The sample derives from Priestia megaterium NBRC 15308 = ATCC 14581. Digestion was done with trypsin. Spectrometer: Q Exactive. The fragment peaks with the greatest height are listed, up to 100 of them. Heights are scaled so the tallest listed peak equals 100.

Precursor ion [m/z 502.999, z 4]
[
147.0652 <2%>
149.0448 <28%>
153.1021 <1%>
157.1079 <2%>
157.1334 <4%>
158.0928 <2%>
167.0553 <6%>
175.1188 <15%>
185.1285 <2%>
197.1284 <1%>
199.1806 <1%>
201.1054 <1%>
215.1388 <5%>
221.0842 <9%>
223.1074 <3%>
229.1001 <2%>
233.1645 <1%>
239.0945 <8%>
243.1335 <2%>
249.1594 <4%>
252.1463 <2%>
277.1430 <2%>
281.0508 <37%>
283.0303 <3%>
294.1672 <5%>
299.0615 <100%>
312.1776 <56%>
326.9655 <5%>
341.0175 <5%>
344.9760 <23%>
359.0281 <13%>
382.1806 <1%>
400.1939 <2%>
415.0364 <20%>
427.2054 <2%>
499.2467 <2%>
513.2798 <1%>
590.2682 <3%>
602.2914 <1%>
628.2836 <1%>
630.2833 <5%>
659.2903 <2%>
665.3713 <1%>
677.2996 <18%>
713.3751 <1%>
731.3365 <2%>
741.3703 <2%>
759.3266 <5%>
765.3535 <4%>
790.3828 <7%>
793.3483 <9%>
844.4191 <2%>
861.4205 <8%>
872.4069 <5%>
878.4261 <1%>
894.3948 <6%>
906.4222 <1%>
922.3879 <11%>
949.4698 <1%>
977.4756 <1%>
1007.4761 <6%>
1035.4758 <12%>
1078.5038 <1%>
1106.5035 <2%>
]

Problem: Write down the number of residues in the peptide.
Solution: Peptide length = 16 residues.

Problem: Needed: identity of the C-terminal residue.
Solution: The residue is arginine (R).

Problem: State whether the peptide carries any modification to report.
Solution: No, there is none to report.

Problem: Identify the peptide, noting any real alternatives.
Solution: IENRPMMYIALSYDHR
Match probability: 99%

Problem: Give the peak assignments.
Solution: y1-H2O+ at 157.1079, y1-NH3+ at 158.0928, y1+ at 175.1188, a2+ at 215.1388, b2+ at 243.1335, y2-H2O+ at 294.1672, y2+ at 312.1776, internal ENR-H2O at 382.1806, internal ENR at 400.1939, y3+ at 427.2054, internal NRPM at 499.2467, b4+ at 513.2798, y4+ at 590.2682, y5-H2O+ at 659.2903, y5+ at 677.2996, a6+ at 713.3751, b6+ at 741.3703, y6+ at 790.3828, a7+ at 844.4191, y7+ at 861.4205, b7+ at 872.4069, a8+ at 1007.4761, b8+ at 1035.4758